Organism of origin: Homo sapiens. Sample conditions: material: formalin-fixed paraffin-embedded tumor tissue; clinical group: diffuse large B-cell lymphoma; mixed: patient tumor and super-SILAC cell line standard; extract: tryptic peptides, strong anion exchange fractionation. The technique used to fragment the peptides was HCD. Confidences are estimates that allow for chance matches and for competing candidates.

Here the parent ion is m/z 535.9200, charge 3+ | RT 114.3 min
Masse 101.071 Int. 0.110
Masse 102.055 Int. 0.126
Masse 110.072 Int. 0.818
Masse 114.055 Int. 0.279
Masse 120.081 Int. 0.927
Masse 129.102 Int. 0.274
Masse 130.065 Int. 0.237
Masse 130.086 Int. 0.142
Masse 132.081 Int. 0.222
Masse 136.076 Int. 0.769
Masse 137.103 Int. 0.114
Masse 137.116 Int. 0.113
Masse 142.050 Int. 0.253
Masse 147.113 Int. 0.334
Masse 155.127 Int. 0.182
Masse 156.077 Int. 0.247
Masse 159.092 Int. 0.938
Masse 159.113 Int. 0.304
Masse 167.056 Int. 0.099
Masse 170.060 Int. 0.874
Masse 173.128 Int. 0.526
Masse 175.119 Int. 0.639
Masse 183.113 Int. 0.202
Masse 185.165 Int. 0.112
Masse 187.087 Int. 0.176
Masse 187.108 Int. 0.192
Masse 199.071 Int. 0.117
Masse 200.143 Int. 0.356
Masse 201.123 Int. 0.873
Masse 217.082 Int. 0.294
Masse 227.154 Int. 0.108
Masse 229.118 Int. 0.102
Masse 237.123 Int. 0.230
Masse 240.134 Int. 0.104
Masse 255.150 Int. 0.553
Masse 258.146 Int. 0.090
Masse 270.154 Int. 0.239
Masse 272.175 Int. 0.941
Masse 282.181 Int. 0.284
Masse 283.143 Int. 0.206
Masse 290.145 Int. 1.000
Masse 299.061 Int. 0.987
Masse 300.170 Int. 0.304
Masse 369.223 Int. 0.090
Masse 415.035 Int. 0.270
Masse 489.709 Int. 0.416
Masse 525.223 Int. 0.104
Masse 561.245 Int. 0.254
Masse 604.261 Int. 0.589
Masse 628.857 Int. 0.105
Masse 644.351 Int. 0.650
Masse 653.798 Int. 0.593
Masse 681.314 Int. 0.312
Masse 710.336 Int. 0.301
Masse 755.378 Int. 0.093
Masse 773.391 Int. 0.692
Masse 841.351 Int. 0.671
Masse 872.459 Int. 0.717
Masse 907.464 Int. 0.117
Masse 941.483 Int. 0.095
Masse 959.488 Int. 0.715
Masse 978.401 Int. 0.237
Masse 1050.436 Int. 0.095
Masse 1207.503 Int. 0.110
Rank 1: WLVSAAHC(cam)YIDDR (confidence 99%)
Formula: C71H104N20O21S
Calculated mass: 1604.7406 Da
Precursor mass error: -1.5 ppm
Share of listed intensity explained: 38%
Protein: Suppressor of tumorigenicity 14 protein (ST14, Q9Y5Y6)
Position in protein: 650-662
Species: Homo sapiens
Observed mass: 1604.738 Da
Fragment matches:
- 290.145: y2+
- 272.175: a2+
- 159.092: immonium W
- 110.072: immonium H
- 136.076: immonium Y
- 841.351: y6+
- 175.119: y1+
- 653.798: y11++
- 604.261: y10++
- 489.709: y7++
- 681.314: y5+
- 300.170: b2+
- 710.336: y12++
- 978.401: y7+
- 1207.503: y10+
- 240.134: int. VSA-H2O
- 525.223: y8++
- 258.146: int. VSA